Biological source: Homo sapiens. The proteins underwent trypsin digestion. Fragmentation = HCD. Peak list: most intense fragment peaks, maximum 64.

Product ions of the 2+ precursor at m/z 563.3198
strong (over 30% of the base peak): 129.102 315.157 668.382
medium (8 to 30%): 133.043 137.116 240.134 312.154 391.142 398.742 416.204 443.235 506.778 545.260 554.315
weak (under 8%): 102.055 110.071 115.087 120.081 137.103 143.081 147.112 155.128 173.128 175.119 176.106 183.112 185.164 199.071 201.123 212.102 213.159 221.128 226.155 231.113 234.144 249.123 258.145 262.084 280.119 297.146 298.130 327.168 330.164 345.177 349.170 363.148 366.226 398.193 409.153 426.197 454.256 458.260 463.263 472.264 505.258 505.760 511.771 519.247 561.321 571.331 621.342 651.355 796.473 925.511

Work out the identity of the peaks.
175.119 = y1 +R; 443.235 = y4 +PNG; 571.331 = y5 +K; 668.382 = y6 +P; 796.473 = y7 +K; 398.742 = y7++; 925.511 = y8 +E; 463.263 = y8++; 506.778 = y9++ +S; 201.123 = b2 +LS; 330.164 = b3 +E; 458.260 = b4 +K; 651.355 = y6-NH3; 454.256 = y8-H2O++; 183.112 = b2-H2O; 312.154 = b3-H2O; 173.128 = a2; 554.315 = precursor-H2O++; 327.168 = internal SEK-H2O; 345.177 = internal SEK; 102.055 = imm(E)

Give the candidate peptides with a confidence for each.
LSEKPKPNGR
Confidence in the match: secure

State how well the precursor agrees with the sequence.
Expected m/z 563.3224; deviation -4.6 ppm.

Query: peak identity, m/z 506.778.
Assignment for m/z 506.778: y9++, i.e. the last 9 residues (SEKPKPNGR), charge 2+.

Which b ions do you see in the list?
b2, b3 and b4.

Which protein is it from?
Protein LYRIC (MTDH, Q86UE4), residues 122 to 131.